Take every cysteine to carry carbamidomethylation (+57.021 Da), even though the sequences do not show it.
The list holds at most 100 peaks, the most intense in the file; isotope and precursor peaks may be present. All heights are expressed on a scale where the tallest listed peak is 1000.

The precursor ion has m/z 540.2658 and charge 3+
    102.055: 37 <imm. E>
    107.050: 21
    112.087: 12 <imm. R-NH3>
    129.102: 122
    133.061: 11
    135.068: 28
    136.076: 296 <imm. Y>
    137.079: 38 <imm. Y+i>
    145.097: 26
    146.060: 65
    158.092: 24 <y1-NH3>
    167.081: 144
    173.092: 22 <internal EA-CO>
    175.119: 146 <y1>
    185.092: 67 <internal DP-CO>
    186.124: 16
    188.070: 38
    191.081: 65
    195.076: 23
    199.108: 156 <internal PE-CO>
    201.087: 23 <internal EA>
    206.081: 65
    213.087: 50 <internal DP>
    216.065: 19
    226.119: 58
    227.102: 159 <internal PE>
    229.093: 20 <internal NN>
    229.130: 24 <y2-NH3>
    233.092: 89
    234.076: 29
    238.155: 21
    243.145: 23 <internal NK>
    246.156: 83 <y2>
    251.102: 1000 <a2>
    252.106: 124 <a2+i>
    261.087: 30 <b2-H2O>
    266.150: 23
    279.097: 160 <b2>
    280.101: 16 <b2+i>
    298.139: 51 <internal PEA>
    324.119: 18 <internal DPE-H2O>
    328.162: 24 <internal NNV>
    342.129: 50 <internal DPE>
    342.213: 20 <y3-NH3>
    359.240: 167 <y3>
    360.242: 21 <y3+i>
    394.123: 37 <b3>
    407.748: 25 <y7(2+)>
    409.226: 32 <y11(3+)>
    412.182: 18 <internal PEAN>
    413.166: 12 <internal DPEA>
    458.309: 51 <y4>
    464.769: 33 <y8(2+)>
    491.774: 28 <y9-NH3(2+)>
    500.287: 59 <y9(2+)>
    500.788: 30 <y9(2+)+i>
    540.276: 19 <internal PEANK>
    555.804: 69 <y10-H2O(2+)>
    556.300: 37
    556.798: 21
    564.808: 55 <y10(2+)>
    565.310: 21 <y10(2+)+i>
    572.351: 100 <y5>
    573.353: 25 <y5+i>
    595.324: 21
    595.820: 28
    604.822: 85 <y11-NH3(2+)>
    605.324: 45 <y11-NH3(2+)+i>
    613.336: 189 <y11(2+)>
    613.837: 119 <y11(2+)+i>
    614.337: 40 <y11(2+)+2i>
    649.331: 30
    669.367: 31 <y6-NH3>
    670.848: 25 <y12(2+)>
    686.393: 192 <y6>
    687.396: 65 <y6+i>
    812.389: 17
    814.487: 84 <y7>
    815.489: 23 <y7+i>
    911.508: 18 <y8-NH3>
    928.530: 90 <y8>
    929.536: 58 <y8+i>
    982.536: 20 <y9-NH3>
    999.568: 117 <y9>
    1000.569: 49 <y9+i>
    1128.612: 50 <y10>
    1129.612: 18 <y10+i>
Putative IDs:
1. DYDPEANKNNVLAR (firm)
Calculated mass: 1617.7747 Da; Precursor error: +0.5 ppm; Share of listed intensity explained: 83%; Protein's organism: Synechococcus elongatus; Observed mass: 1617.776 Da; Stretches of unproven order: D1-Y2

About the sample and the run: Source species: Synechococcus elongatus PCC 7942 = FACHB-805. The sample: strain: PCC 7942; material: isolated thylakoid membranes; genotype: wild type; medium: BG11; treatment: growth light (40 µmol photons m-2 s-1); time: 14 days. Proteolysis was carried out with trypsin. Recorded on Q Exactive.